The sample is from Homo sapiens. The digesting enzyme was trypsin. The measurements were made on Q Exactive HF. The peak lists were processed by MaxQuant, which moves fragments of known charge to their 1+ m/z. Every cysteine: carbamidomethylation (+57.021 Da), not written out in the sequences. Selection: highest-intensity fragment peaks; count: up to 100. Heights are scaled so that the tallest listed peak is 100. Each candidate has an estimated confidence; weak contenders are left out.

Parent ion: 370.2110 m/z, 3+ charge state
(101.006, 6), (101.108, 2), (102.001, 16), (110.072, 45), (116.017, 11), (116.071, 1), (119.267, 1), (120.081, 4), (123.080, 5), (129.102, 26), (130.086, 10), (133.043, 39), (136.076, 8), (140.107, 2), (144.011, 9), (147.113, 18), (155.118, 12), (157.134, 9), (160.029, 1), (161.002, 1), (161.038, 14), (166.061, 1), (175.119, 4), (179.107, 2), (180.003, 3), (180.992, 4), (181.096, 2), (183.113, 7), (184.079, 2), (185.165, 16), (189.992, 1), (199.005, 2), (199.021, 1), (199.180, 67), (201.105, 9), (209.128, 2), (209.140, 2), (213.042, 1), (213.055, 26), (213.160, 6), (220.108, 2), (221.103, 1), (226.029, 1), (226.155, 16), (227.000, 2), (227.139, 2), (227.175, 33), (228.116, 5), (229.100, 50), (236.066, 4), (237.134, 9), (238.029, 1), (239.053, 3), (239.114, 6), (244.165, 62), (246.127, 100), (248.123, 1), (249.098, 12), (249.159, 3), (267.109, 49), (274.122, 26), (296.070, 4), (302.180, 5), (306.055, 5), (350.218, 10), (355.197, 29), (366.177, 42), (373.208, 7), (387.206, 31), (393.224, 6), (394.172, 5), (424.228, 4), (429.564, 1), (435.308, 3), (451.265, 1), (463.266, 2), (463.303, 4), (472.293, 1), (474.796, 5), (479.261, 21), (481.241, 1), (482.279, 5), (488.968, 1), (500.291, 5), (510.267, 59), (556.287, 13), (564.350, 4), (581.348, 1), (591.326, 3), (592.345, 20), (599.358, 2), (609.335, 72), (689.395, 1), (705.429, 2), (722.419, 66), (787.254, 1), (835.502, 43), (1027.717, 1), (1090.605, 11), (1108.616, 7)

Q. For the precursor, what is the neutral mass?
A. In daltons, 1107.611, from (m/z − 1.00728) × 3.

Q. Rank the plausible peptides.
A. CLLLVHEPK, confident

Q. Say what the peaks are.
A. {"101.11": "imm K", "110.07": "imm H", "129.10": "y1-H2O", "130.09": "y1-NH3", "133.04": "a1", "147.11": "y1", "185.17": "int(LV-CO)", "199.18": "int(LL-CO)", "209.14": "int(VH-CO)", "213.16": "int(LV)", "226.16": "y2-H2O", "227.14": "y2-NH3", "227.18": "int(LL)", "237.13": "int(VH)", "239.11": "int(HE-CO)", "244.17": "y2", "246.13": "a2", "249.10": "int(HE-H2O)", "267.11": "int(HE)", "274.12": "b2", "350.22": "int(LVH)", "355.20": "y3-H2O", "366.18": "int(VHE)", "373.21": "y3", "387.21": "b3", "424.23": "b7-H2O++", "463.30": "int(LLVH)", "472.29": "a4", "474.80": "y8++", "479.26": "int(LVHE)", "482.28": "b4-H2O", "500.29": "b4", "510.27": "y4", "581.35": "b5-H2O", "591.33": "y5-H2O", "599.36": "b5", "609.34": "y5", "722.42": "y6", "835.50": "y7", "1108.62": "precursor"}

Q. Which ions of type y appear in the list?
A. y1, y2, y3, y4, y5, y6, y7 and y8.

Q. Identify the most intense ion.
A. The peak at m/z 246.127 is assigned to a2, which represents the first 2 residues (CL), charge 1+, minus CO.

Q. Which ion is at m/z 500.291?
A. The signal at m/z 500.291 corresponds to b4, namely the first 4 residues (CLLL), charge 1+.

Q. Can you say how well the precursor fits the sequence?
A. Against the calculated m/z of 370.2110, the error is +0.1 ppm.